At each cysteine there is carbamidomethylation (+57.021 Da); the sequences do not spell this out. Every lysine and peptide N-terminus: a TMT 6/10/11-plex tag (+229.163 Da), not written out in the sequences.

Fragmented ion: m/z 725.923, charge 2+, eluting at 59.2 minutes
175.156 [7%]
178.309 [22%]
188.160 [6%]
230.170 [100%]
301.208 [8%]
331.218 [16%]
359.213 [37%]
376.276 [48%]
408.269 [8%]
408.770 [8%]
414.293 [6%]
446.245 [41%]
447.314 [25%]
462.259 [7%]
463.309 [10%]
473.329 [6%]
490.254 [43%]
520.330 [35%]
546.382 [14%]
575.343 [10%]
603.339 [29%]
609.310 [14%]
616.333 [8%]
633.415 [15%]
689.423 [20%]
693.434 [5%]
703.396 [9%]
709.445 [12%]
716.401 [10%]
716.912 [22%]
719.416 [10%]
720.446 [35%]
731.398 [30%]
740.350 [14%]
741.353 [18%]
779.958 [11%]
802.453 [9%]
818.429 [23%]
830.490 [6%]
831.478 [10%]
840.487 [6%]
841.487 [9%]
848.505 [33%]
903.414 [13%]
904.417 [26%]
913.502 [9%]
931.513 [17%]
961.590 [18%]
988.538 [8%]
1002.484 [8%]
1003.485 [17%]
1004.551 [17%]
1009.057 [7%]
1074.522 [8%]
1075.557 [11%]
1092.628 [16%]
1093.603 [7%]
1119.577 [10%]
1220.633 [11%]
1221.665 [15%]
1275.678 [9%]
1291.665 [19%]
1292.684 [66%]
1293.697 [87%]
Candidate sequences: {"EMIQSLGSK": 0.99}
PTMs: only the fixed ones; Theoretical neutral mass: 1449.8267 Da; Explained intensity: 48%; Cleavages seen: 8 of 8; Residues whose order the peaks leave open: none
Fragment annotation:
376.276: y1
463.309: y2
520.330: y3
633.415: y4
720.446: y5
848.505: y6
961.590: y7
1092.628: y8
359.213: b1
490.254: b2
603.339: b3
731.398: b4
818.429: b5
931.513: b6
988.538: b7
830.490: y6-H2O
831.478: y6-NH3
913.502: b6-H2O
331.218: a1
462.259: a2
575.343: a3
716.912: parent-H2O 2+
230.170: tag ion
Probably co-isolated: TDYMYVAK/2 at m/z 724.90, with b2 446.245, y2 447.314, y3 546.382, b3 609.310, y4 709.445, b4 740.350, y5 840.487, b5 903.414, b6 1002.484

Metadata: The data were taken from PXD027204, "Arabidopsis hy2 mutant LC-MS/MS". Organism(s): Arabidopsis thaliana. The study asks how the phytochromobilin synthase gene HY2 takes part in the salt stress response of Arabidopsis. Seedlings of wild type (Col-4) and the hy2 mutant were treated with 200 mM NaCl or water (mock) for 5 h. Proteins were compared by TMT6-labelled quantitative proteomics with peptide pre-fractionation. Conditions of this sample: strain: Col-4; material: seedlings; genotype: wild type; medium: half-strength Murashige and Skoog, 1% sucrose, agar; fraction: 5. Peptides were produced with trypsin as the protease. Acquisition details: instrument Orbitrap Fusion Lumos, fragmentation HCD.